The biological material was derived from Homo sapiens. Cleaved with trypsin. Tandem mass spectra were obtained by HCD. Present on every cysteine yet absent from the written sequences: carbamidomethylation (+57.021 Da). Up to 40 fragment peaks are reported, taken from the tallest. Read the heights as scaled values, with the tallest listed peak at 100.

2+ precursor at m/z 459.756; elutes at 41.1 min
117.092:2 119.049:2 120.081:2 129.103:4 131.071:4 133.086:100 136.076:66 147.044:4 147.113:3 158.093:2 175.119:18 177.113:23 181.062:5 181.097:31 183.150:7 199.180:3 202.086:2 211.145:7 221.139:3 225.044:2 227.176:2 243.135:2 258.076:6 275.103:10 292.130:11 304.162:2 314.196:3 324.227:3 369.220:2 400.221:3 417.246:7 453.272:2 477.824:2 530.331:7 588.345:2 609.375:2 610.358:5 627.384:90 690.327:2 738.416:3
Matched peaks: 136.076 imm Y; 158.093 y1-NH3; 175.119 y1; 183.150 internal PL-CO; 199.180 internal LL-CO; 211.145 internal PL; 227.176 internal LL; 243.135 internal LE; 275.103 b2-NH3; 292.130 b2; 304.162 y2; 314.196 y5 2+; 324.227 internal PLL; 369.220 y6-H2O 2+; 400.221 y3-NH3; 417.246 y3; 453.272 internal PLLE; 530.331 y4; 609.375 y5-H2O; 610.358 y5-NH3; 627.384 y5; 738.416 y6-NH3
Possible identities:
- YQPLLER: secure
PTMs: none
Elemental formula: C42H67N11O12
Calculated monoisotopic mass: 917.4971 Da
Intensity explained: 56%
Bond coverage: 5 of 6
From protein: FAST kinase domain-containing protein 1, mitochondrial (FASTKD1, Q53R41)
Residues: 245-251